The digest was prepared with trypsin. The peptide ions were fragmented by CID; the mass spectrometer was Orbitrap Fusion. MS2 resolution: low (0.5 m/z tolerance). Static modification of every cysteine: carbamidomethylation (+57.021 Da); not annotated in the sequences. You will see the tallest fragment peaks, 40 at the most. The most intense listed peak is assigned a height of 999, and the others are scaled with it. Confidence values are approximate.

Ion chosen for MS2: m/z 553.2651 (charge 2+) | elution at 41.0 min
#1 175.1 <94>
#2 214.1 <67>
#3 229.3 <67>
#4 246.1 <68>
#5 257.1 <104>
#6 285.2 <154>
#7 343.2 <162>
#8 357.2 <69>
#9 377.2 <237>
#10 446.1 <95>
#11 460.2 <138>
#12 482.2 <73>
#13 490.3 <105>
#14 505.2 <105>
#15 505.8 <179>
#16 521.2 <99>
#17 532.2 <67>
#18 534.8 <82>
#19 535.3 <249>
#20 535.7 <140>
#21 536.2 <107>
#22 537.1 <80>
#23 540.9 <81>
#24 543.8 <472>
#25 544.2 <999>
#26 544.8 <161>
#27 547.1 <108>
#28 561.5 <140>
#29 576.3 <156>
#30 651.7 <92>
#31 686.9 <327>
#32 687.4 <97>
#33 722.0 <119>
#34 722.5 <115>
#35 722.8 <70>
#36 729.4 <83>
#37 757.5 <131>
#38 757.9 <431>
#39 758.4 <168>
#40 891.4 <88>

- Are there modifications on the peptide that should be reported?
  No modification to report.

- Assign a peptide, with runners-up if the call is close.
  VDSNEAIAMR - confident

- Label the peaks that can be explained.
  y1: 175.1
y3: 377.2
y4: 490.3
p-H2O^2+: 544.2
y5: 561.5
b7: 729.4
y8: 891.4

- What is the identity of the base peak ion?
  The m/z 544.2 peak is p-H2O^2+, meaning the whole peptide after loss of water.

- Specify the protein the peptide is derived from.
  Proteasome component Ecm29 N-terminal domain-containing protein (AB1Y20_009237, A0AB34K487), residues 382 to 391.